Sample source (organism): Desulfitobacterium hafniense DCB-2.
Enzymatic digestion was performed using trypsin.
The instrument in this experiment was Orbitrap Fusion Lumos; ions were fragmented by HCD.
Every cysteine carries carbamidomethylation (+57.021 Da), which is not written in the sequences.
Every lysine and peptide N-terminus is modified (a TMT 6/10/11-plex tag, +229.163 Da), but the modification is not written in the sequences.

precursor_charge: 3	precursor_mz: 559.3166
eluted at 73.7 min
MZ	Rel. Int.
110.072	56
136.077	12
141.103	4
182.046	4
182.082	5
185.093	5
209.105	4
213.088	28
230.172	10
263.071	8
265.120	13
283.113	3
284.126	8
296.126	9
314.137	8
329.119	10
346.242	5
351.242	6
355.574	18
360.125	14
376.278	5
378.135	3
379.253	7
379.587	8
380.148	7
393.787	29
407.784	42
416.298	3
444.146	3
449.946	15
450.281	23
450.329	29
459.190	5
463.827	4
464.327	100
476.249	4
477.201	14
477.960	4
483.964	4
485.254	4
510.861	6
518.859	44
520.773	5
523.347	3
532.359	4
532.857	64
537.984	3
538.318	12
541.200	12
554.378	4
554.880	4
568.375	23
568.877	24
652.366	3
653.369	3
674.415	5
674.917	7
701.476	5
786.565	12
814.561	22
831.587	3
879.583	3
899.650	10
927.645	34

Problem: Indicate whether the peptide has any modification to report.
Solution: Yes, this peptide has oxidation on M10.

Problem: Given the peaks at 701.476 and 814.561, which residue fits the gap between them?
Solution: The gap equals 113.085 and corresponds to leucine or isoleucine (L/I), which has a residue mass of 113.084.

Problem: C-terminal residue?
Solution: Tyrosine, written Y.

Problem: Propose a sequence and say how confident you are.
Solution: KGGLLHAPDM[+15.9949]Y
Chance of being right: 99%
Alternatives: none close

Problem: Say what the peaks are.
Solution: 110.07 (Imm-H), 136.08 (Imm-Y), 182.08 (y1), 185.09 (internal-PD-28), 209.11 (internal-HA), 213.09 (internal-PD), 230.17 (intact tag), 263.07 (internal-DM[+15.9949]), 265.12 (y2-64), 284.13 (internal-APD), 329.12 (y2), 351.24 (b3^2), 360.13 (internal-PDM[+15.9949]), 380.15 (y3-64), 407.78 (b4^2), 444.15 (y3), 464.33 (b5^2), 477.20 (y4-64), 532.86 (b6^2), 537.98 (p-64^3), 541.20 (y4), 568.38 (b7^2), 568.88 (b7^2+i), 674.42 (b9^2), 674.92 (b9^2+i), 701.48 (b3), 786.57 (a4), 814.56 (b4), 899.65 (a5), 927.65 (b5)

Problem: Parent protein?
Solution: Fructose-1,6-bisphosphatase (Dhaf_4837, B8FZ80), residues 115 to 125.

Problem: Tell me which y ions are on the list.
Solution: y1, y2, y3 and y4.

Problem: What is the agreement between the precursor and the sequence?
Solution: Theoretical m/z = 559.3129, thus error = +6.6 ppm.

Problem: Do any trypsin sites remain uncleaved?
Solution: 1 in total, after K1.